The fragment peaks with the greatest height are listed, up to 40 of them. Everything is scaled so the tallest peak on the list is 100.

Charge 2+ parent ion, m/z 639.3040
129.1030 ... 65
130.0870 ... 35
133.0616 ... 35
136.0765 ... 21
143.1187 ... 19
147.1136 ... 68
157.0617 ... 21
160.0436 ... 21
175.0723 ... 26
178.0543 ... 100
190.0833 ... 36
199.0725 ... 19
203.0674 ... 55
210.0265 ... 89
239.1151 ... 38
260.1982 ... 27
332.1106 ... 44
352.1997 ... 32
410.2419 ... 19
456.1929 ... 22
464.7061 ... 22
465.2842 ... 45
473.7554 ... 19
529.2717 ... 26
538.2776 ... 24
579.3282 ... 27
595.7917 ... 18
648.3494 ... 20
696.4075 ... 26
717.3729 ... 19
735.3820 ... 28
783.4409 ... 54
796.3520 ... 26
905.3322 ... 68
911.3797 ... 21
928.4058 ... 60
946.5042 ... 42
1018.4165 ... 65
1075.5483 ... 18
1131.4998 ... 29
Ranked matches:
1) SDEYSH[+57.0215]ELLK, probability 70%
2) SDEYSHE[+57.0215]LLK, probability 5%
Neutral mass: 1276.593 Da
Peaks accounted for for the first candidate: y1 147.11, b7 905.33, y1-H2O 129.10, b8 1018.42, b2 203.07, y6 783.44, b3 332.11, y7 946.50, y1-NH3 130.09, b9 1131.50, y2 260.20, y8-H2O^2+ 529.27, y5 696.41, a2 175.07, y8^2+ 538.28, imm(Y) 136.08, y7^2+ 473.76, y9^2+ 595.79, y8 1075.55

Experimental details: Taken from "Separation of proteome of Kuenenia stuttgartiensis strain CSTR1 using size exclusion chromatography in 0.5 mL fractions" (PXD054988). The specimen is from Candidatus Kuenenia stuttgartensis. Protease for the digest: trypsin. Mass spectrometer: Orbitrap Fusion. Fragmentation method: HCD.